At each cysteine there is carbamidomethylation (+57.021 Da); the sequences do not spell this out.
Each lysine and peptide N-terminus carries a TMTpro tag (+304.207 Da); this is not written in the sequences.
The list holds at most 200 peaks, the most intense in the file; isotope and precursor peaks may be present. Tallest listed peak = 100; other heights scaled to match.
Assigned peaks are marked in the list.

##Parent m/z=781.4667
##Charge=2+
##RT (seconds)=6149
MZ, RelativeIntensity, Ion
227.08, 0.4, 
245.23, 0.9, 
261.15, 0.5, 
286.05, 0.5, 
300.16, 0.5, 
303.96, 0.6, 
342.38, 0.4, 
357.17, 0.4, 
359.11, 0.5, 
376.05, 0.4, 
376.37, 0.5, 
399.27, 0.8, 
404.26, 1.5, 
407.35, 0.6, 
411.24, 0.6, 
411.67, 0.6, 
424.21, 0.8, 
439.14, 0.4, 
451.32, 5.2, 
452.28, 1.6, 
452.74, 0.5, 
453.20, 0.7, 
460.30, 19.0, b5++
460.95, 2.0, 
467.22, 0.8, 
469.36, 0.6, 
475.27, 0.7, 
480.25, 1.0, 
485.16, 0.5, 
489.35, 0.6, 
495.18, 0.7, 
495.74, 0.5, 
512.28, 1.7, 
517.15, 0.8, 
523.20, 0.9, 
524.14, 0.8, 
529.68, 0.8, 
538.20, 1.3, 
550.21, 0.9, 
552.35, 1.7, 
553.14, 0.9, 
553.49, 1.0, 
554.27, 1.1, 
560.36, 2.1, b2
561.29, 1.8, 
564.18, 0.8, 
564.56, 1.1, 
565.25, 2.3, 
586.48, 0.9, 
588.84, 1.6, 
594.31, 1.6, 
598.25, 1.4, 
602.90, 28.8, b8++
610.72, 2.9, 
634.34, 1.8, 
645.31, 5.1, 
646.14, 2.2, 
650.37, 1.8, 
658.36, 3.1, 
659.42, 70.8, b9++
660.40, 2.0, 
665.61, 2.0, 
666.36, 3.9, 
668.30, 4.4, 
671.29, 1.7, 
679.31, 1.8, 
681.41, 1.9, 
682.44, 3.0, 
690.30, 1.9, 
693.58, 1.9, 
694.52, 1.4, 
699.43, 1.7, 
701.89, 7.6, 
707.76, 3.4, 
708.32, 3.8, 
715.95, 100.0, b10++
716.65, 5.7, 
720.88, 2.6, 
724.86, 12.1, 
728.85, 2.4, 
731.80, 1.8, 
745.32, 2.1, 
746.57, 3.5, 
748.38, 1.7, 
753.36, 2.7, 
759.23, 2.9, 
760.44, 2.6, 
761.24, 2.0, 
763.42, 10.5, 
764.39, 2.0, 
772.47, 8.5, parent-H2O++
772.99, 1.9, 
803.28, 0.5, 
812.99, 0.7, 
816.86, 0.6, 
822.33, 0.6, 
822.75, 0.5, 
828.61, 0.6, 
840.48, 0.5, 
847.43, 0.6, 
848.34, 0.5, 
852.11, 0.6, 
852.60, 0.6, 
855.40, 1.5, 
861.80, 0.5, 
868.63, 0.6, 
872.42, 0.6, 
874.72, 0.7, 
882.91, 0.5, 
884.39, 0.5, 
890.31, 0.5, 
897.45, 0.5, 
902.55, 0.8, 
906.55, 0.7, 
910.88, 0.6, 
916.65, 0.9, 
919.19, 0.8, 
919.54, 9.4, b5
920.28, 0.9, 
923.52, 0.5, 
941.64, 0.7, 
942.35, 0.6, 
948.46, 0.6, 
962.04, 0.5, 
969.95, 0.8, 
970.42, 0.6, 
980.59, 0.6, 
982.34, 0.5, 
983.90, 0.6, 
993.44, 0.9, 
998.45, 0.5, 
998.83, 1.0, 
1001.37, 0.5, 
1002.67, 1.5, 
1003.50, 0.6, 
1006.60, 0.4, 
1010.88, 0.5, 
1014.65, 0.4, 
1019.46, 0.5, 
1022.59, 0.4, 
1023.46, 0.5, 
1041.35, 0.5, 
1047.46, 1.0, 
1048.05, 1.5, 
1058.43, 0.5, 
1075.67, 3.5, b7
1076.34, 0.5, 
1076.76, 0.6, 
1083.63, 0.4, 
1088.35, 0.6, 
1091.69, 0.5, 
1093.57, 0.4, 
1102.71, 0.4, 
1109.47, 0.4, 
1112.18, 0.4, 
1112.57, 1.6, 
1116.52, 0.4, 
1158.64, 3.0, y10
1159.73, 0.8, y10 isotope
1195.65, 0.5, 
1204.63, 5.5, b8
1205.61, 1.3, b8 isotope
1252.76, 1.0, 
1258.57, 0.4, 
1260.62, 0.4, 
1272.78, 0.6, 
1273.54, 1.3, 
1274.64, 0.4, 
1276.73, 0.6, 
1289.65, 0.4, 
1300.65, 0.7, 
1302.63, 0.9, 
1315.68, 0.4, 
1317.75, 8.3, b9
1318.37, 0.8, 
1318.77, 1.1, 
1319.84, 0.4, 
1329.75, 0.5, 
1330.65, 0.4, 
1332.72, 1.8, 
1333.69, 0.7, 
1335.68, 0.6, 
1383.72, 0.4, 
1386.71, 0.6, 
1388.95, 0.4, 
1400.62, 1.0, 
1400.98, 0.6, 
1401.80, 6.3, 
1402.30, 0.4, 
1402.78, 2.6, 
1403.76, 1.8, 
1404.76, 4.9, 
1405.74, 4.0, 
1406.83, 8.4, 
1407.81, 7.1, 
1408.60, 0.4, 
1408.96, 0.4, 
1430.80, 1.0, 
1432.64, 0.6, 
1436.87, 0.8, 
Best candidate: VRFPDGVELLL
How sure: very strong
Modified residues: only the fixed ones
Bonds covered: 7 of 10
Observed mass: 1560.919 Da

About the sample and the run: Sampled organism(s): Streptomyces formicae. The enzyme used for digestion was trypsin. Peptides were fragmented with CID and the spectra were recorded on Orbitrap Eclipse. The fragment scans are low resolution (about ±0.5 m/z).